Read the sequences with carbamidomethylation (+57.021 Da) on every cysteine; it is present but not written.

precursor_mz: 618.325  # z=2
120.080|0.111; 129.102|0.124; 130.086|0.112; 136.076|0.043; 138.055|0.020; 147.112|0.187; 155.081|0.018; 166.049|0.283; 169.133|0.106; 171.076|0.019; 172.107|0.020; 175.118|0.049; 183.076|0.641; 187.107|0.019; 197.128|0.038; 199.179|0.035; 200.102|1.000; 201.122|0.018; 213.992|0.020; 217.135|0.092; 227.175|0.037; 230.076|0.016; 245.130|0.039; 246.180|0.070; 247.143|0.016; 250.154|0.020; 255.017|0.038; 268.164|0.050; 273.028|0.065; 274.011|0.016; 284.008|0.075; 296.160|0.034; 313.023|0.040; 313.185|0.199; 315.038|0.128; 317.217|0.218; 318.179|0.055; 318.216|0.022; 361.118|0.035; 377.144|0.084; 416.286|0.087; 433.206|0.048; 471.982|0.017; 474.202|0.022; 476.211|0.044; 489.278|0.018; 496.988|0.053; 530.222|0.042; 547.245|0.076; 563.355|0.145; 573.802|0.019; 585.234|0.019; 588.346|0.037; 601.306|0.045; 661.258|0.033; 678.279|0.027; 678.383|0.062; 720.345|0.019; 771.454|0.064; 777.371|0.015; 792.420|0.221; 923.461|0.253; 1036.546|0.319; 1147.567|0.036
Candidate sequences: {"AQLMNDFVAVK": "high"}
Modified residues: none; Molecular formula: C55H90N14O16S; Calculated mass: 1234.6380 Da; Share of listed intensity explained: 73%; Bond coverage: 9 of 10; Protein: Activin receptor type-2B (ACVR2B, Q13705); Organism: Homo sapiens; Neutral mass: 1234.635 Da
Interpreted peaks:
* 120.080 = imm F
* 129.102 = y1-H2O
* 130.086 = y1-NH3
* 147.112 = y1
* 172.107 = a2
* 183.076 = b2-NH3
* 200.102 = b2
* 217.135 = int(LM-CO)
* 230.076 = int(ND)
* 245.130 = int(LM)
* 246.180 = y2
* 247.143 = int(FV)
* 296.160 = b3-NH3
* 313.185 = b3
* 317.217 = y3
* 318.179 = int(FVA)
* 361.118 = int(MND)
* 377.144 = int(NDF)
* 416.286 = y4
* 433.206 = int(DFVA)
* 474.202 = int(LMND)
* 476.211 = int(NDFV)
* 563.355 = y5
* 573.802 = y10-H2O^2
* 678.383 = y6
* 792.420 = y7
* 923.461 = y8
* 1036.546 = y9
* 1147.567 = y10-NH3

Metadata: The sample was obtained from Homo sapiens. Enzyme used for proteolysis: trypsin. These are HCD spectra.